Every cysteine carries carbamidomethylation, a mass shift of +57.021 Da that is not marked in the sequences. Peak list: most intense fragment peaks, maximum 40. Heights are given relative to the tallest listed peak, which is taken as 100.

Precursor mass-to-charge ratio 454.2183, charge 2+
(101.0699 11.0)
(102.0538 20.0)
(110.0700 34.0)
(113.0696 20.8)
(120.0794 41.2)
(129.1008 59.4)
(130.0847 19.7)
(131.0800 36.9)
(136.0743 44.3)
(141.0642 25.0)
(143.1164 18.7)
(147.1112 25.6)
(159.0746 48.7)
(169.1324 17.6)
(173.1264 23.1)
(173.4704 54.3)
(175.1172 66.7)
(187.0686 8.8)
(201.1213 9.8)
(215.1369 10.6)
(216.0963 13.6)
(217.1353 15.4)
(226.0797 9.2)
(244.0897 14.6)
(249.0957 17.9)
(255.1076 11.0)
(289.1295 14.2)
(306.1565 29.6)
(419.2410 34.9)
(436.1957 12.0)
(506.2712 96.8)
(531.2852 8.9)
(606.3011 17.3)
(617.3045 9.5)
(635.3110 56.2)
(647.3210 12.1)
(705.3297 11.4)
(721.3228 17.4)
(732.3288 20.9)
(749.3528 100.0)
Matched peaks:
mz,ion
175.1172,y1 +R
306.1565,y2 +M
419.2410,y3 +L
506.2712,y4 +S
635.3110,y5 +E
749.3528,y6 +N
159.0746,b2 +GT
289.1295,y2-NH3
617.3045,y5-H2O
732.3288,y6-NH3
141.0642,b2-H2O
255.1076,b3-H2O
131.0800,a2
173.1264,internal SL-CO
201.1213,internal SL
216.0963,internal TN
226.0797,internal NE-H2O
244.0897,internal NE
102.0538,imm E
Hits: {"GTNESLMR": "very high"}
PTMs: none
Molecular formula: C35H62N12O14S
Theoretical neutral mass: 906.4229 Da
Explained intensity: 57%
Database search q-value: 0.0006
Order taken from the database: G1-T2

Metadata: Taxonomy: Labeo rohita. Digestion of the proteins employed trypsin. MS/MS on Orbitrap Fusion, fragmentation by HCD.